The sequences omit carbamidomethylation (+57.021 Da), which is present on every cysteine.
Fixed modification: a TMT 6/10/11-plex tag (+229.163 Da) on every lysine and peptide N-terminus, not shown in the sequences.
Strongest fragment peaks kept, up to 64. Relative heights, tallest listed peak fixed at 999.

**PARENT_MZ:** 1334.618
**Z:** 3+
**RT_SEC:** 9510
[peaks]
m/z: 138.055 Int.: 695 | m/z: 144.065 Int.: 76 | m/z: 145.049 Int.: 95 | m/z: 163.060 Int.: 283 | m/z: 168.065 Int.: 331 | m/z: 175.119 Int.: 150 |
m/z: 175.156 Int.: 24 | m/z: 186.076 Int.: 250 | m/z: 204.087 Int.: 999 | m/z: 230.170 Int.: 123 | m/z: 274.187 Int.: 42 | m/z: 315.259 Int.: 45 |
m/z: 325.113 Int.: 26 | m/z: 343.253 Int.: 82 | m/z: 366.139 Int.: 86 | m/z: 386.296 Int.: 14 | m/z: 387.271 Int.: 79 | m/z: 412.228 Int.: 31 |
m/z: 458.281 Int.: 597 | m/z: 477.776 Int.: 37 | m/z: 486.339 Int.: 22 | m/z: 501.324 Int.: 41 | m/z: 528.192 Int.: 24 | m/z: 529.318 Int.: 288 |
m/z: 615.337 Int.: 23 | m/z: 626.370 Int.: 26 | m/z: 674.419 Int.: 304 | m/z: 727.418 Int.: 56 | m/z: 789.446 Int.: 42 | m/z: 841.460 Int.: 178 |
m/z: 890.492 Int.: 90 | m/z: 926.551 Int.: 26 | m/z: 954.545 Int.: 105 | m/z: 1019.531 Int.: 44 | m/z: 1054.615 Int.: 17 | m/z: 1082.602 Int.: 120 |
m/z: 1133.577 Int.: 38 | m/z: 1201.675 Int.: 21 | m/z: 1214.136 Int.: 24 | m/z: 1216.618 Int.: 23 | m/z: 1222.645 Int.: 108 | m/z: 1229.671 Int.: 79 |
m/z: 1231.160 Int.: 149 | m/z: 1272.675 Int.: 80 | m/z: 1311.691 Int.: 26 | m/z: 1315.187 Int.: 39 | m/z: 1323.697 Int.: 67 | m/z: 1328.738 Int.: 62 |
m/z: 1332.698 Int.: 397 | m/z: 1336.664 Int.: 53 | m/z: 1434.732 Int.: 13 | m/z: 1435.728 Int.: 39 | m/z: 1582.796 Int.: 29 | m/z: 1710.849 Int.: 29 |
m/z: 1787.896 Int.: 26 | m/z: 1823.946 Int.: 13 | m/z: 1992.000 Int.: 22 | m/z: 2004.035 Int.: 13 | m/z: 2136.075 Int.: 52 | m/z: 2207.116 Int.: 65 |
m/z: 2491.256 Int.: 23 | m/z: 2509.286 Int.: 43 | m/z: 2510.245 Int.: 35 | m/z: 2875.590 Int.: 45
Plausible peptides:
* LDAPTNLQFVN[Glycan:HexNAc2Hex7]ETDSTVLVR, 0.90
PTMs: an N-glycan of composition HexNAc2Hex7 on N11; Intensity explained: 81%; Cleavages seen: 18 of 19; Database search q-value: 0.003; Protein match: Fibronectin (FN1, P02751); Residues: 997-1016; Taxon: Homo sapiens; Stretches of unproven order: S15-T16
Fragment assignments:
| m/z | ion |
|---|---|
| 175.12 | y1 +R |
| 274.19 | y2 +V |
| 387.27 | y3 +L |
| 486.34 | y4 +V |
| 674.42 | y6 +ST |
| 789.45 | y7 +D |
| 890.49 | y8 +T |
| 1019.53 | y9 +E |
| 1133.58 | y10 +N |
| 2004.04 | y18 |
| 343.25 | b1 +L |
| 458.28 | b2 +D |
| 529.32 | b3 +A |
| 626.37 | b4 +P |
| 727.42 | b5 +T |
| 841.46 | b6 +N |
| 954.55 | b7 +L |
| 1082.60 | b8 +Q |
| 1229.67 | b9 +F |
| 1328.74 | b10 +V |
| 1787.90 | b14 |
| 315.26 | a1 |
| 501.32 | a3 |
| 926.55 | a7 |
| 1054.62 | a8 |
| 1201.68 | a9 |
| 138.06 | ox HexNAc fragment |
| 144.07 | ox HexNAc fragment |
| 168.07 | ox HexNAc-2H2O |
| 186.08 | ox HexNAc-H2O |
| 204.09 | ox HexNAc |
| 366.14 | ox HexHexNAc |
| 528.19 | ox Hex2HexNAc |
| 1231.16 | Y0(2+) |
| 1332.70 | Y1(2+) |
| 230.17 | whole tag |

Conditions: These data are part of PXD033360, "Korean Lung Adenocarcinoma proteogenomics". Organism: Homo sapiens. Sample details: material: lung tissue; clinical group: never-smoker lung adenocarcinoma without EGFR or ALK alteration; extract: tryptic peptides, high-pH reversed-phase fraction, global proteome; fraction: 8. Protein digestion was performed with trypsin. Mass spectrometer Q Exactive, fragmentation HCD.